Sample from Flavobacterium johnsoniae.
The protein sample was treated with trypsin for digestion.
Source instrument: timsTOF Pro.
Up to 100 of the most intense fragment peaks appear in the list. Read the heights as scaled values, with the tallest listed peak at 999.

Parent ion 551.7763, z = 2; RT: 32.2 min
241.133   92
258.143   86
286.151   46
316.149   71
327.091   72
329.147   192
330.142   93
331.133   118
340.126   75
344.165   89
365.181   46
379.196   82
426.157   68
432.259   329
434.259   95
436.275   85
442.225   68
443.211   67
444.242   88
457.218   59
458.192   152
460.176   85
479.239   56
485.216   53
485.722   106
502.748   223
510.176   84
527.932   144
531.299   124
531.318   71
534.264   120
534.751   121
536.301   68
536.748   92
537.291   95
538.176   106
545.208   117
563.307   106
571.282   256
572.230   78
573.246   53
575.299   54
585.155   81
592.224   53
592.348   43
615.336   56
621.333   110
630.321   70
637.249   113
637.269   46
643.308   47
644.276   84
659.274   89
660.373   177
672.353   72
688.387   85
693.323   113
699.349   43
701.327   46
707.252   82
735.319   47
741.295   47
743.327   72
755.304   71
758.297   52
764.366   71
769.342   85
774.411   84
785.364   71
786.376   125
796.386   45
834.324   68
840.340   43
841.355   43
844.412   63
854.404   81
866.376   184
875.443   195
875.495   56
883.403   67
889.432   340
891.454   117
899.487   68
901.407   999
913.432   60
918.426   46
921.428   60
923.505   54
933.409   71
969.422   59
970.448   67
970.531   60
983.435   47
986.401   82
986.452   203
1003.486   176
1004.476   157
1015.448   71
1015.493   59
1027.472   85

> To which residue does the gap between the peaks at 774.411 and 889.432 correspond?
The observed gap, 115.021, agrees with the residue mass of aspartate (D), 115.027.

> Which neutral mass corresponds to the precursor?
First m/z − 1.00728, then × 2: 1101.538 Da.

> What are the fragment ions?
y(3) 432.259
y(5) 660.373
y(6) 774.411
y(7) 889.432
y(8) 1003.486
b(3) 329.147
b(5) 572.230
y(6)-17(2+) 379.196
y(8)-17 986.452
b(4)-17 426.157
b(7)-17 840.340

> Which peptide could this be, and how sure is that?
VNDNEVWVK [highly likely, 90%]